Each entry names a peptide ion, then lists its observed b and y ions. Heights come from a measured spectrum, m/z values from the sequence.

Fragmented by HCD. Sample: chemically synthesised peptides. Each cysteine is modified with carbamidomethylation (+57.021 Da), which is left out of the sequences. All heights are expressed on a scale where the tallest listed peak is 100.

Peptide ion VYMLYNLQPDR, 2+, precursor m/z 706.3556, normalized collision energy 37
```
175.12 <48.75> <y1>
263.14 <100.00> <b2>
290.15 <3.71> <y2>
387.20 <43.36> <y3>
394.18 <15.58> <b3>
515.26 <13.96> <y4>
628.34 <18.35> <y5>
742.38 <41.80> <y6>
905.45 <72.75> <y7>
1018.53 <39.31> <y8>
1149.57 <44.07> <y9>
1312.64 <4.40> <y10>
```

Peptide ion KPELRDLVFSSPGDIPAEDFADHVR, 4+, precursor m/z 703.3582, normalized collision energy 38
```
175.12 <73.58> <y1>
206.13 <3.62> <y3++>
226.15 <11.65> <b2>
274.19 <15.89> <y2>
287.14 <4.72> <y7+++>
355.20 <34.20> <b3>
370.21 <6.71> <b6++>
372.69 <7.64> <y6++>
411.25 <100.00> <y3>
426.75 <7.97> <b7++>
430.21 <3.28> <y7++>
476.28 <14.99> <b8++>
526.27 <29.37> <y4>
530.25 <10.85> <y9++>
549.82 <16.39> <b9++>
578.77 <41.87> <y10++>
593.33 <30.27> <b10++>
597.31 <37.30> <y5>
636.85 <37.84> <b11++>
713.89 <7.51> <b13++>
739.41 <10.48> <b6>
744.38 <59.03> <y6>
762.39 <17.64> <b21+++>
771.40 <61.87> <b14++>
827.94 <17.50> <b15++>
852.49 <10.57> <b7>
859.41 <51.07> <y7>
951.56 <22.02> <b8>
988.45 <49.19> <y8>
1059.49 <53.08> <y9>
1098.63 <16.13> <b9>
1156.54 <79.15> <y10>
1185.66 <5.60> <b10>
1272.69 <7.95> <b11>
```

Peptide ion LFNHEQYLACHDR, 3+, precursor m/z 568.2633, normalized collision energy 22
```
175.12 <16.35> <y1>
329.64 <13.70> <y5++>
386.18 <14.36> <y6++>
523.26 <21.08> <b8++>
558.78 <85.69> <b9++>
587.24 <24.38> <y4>
596.26 <13.39> <y9++>
658.27 <94.38> <y5>
664.79 <25.17> <y10++>
721.82 <100.00> <y11++>
764.84 <35.91> <b12++>
795.35 <48.49> <y12++>
932.43 <26.32> <b7>
```

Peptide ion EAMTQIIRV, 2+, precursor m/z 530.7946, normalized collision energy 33
```
118.09 <3.88> <y1>
201.09 <39.87> <b2>
274.19 <38.09> <y2>
314.71 <1.20> <y5++>
332.13 <4.06> <b3>
365.23 <3.49> <y6++>
387.27 <42.21> <y3>
433.18 <2.30> <b4>
500.36 <71.97> <y4>
561.23 <1.79> <b5>
628.41 <77.39> <y5>
729.46 <100.00> <y6>
860.50 <46.36> <y7>
931.54 <8.04> <y8>
```

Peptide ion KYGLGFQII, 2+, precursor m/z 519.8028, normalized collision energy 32
```
132.10 <64.55> <y1>
245.19 <55.76> <y2>
333.68 <5.83> <b6++>
462.27 <10.61> <b4>
519.29 <30.57> <b5>
520.31 <8.04> <y4>
666.36 <49.07> <b6>
794.42 <100.00> <b7>
907.50 <27.17> <b8>
```